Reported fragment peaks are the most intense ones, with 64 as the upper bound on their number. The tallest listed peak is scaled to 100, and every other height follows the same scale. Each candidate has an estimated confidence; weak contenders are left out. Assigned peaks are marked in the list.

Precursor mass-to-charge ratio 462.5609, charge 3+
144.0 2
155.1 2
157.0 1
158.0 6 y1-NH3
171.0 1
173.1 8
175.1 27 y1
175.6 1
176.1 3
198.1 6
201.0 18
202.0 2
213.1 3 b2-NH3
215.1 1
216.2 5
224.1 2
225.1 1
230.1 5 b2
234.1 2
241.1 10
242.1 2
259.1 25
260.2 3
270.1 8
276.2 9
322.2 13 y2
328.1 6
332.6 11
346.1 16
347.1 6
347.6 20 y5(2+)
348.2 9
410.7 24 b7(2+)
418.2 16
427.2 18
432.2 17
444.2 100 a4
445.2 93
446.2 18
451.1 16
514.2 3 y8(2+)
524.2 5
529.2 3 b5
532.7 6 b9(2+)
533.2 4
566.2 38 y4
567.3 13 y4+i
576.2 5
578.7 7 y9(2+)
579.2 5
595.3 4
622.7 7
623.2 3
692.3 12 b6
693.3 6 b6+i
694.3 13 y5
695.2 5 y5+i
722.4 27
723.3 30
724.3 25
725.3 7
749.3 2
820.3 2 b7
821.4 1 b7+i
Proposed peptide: TKELGYQEDFR
Estimated probability: 99%
PTMs: none; Error: -1.0 ppm; Intensity explained: 40%; Bond coverage: 7 of 10; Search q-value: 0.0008; Source protein: General transcription and DNA repair factor IIH helicase subunit XPD/RAD3 (RAD3, P06839); Species: Saccharomyces cerevisiae; Neutral mass: 1384.661 Da; Residues whose order the peaks leave open: T1-K2, L4-G5, E8-D9

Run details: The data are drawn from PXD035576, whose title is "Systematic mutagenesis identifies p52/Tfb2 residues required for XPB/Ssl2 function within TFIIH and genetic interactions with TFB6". Sample source (organism): Saccharomyces cerevisiae. The sample: material: Rad3-protein A immunoprecipitate (TFIIH) from whole-cell extract; medium: CSM minus leucine; extract: IgG pull-down, TEV elution, trypsin digest. The protein sample was treated with trypsin for digestion. Analysis was carried out on Orbitrap Eclipse. The fragment scans are low resolution (about ±0.5 m/z).